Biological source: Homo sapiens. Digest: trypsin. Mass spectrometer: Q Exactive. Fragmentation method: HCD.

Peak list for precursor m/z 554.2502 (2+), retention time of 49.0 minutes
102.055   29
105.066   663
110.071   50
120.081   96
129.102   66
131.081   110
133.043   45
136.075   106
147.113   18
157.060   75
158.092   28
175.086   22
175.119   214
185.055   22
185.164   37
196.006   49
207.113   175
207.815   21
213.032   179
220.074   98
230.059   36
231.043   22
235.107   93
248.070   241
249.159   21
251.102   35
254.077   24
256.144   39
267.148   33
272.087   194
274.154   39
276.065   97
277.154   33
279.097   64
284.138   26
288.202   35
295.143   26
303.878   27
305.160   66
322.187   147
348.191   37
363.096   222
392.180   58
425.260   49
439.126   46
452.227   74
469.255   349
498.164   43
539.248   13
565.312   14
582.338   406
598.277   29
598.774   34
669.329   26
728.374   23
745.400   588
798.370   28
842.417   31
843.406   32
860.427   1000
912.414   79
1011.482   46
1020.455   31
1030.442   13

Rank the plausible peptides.
SC[Carbamidomethyl]DYLFFR (0.99)

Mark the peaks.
{"120.081": "Imm-F", "133.043": "Imm-C(cam)", "136.075": "Imm-Y", "158.092": "y1-NH3", "175.119": "y1", "220.074": "a2", "230.059": "b2-H2O", "248.070": "b2", "249.159": "internal-YL-CO", "251.102": "internal-DY-CO", "267.148": "internal-FF-CO", "276.065": "internal-C[Carbamidomethyl]D", "277.154": "internal-YL", "279.097": "internal-DY", "295.143": "internal-FF", "305.160": "y2-NH3", "322.187": "y2", "363.096": "b3", "392.180": "internal-DYL", "439.126": "internal-C[Carbamidomethyl]DY", "452.227": "y3-NH3", "469.255": "y3", "539.248": "internal-DYLF", "565.312": "y4-NH3", "582.338": "y4", "728.374": "y5-NH3", "745.400": "y5", "842.417": "y6-H2O", "843.406": "y6-NH3", "860.427": "y6", "1020.455": "y7"}

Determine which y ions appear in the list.
y1, y2, y3, y4, y5, y6 and y7.